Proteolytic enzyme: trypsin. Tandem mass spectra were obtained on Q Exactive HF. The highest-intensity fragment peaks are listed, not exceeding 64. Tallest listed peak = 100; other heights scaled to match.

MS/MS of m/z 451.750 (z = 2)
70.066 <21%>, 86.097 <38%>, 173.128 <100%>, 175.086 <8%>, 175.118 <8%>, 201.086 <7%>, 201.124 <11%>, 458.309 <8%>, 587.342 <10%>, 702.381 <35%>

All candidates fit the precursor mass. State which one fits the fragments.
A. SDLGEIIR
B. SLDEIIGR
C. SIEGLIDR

Selected: B, SLDEIIGR. Compare the matched b and y ions: 2 for A, 5 for B and 3 for C.

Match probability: 99%
Explained peaks: 86.097 -> L/I immonium, 173.128 -> a2+, 175.118 -> y1+, 201.124 -> b2+, 458.309 -> y4+, 587.342 -> y5+, 702.381 -> y6+